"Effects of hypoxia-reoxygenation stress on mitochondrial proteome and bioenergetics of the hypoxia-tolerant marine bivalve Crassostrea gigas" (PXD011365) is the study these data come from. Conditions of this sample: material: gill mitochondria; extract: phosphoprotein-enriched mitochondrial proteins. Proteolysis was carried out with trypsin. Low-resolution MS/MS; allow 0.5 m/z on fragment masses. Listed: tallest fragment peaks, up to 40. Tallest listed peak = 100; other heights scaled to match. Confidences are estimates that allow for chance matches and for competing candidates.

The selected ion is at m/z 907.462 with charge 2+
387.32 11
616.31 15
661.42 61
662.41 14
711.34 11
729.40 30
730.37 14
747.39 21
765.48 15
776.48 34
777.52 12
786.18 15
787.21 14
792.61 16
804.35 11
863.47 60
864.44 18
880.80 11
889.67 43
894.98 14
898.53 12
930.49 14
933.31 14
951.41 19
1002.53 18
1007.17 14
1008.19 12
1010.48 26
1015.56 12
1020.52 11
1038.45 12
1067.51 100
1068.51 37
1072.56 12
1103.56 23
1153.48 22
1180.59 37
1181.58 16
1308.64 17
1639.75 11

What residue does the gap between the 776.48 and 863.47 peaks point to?
The spacing comes out at 86.99. That corresponds to serine (S), residue mass 87.03.

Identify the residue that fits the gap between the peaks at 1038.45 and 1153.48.
The interval measures 115.03 and matches aspartate (D), residue mass 115.03.

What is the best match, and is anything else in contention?
ETFQQLGFSDPYIIR, probability 0.99

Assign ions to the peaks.
b5-H2O 616.31 | y5 661.42 | y5+i 662.41 | b6-H2O 729.40 | b6 747.39 | y6 776.48 | y6+i 777.52 | y13²⁺ 792.61 | b7 804.35 | y7 863.47 | y7+i 864.44 | p-H2O²⁺ 898.53 | b8 951.41 | y8 1010.48 | b9-H2O 1020.52 | b9 1038.45 | y9 1067.51 | y9+i 1068.51 | b10 1153.48 | y10 1180.59 | y10+i 1181.58 | y11 1308.64 | b14 1639.75